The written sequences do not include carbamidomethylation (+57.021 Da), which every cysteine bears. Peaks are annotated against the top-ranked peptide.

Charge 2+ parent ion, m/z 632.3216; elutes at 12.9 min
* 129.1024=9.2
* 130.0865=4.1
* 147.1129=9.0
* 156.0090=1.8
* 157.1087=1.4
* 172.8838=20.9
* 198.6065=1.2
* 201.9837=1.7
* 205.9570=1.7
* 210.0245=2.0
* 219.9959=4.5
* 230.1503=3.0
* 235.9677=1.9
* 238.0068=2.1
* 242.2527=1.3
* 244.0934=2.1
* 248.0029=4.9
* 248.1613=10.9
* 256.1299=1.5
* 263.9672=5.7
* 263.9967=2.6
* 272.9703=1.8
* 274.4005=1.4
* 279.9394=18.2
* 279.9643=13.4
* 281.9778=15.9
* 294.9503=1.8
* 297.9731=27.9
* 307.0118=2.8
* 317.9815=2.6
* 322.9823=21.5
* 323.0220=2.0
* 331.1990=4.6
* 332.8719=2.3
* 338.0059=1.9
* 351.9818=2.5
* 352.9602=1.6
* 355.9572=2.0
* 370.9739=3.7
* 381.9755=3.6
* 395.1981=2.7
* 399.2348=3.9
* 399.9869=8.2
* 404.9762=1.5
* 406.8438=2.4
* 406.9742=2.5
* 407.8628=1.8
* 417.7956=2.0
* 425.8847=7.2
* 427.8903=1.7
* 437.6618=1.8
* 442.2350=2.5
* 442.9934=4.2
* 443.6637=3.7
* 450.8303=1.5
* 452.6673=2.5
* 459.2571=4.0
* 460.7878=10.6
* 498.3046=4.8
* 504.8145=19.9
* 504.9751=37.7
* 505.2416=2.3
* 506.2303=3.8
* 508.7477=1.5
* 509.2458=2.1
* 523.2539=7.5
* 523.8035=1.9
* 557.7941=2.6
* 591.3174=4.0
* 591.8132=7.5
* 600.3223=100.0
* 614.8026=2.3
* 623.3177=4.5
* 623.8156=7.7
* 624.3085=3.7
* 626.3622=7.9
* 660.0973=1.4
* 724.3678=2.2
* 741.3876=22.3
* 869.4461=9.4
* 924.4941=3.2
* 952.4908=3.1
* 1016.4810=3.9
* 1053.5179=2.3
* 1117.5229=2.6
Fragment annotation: 147.1129 is y1 +K, 248.1613 is y2 +T, 395.1981 is y3 +M[Oxidation], 523.2539 is y4 +Q, 399.2348 is b3 +RLE, 498.3046 is b4 +V, 626.3622 is b5 +Q, 741.3876 is b6 +D, 869.4461 is b7 +Q, 1016.4810 is b8 +M[Oxidation], 508.7477 is b8(2+), 1117.5229 is b9 +T, 129.1024 is y1-H2O, 130.0865 is y1-NH3, 230.1503 is y2-H2O, 331.1990 is y3-CH4SO, 459.2571 is y4-CH4SO, 505.2416 is y4-H2O, 506.2303 is y4-NH3, 724.3678 is b6-NH3, 952.4908 is b8-CH4SO, 600.3223 is precursor-CH4SO(2+), 623.3177 is precursor-H2O(2+), 623.8156 is precursor-NH3(2+)
Top candidate: RLEVQDQM[Oxidation]TK (99%)
Modifications: oxidation on M8
Theoretical neutral mass: 1262.6289 Da
Mass error: -0.2 ppm
Bonds covered: 7 of 9
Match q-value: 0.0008

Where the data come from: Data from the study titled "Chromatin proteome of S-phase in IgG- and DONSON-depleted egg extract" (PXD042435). Sample organism: Xenopus laevis. Conditions of this sample: material: egg extract replicating chromatin; fraction: band 08. Digestion of the proteins employed trypsin. The instrument was Orbitrap Fusion Lumos.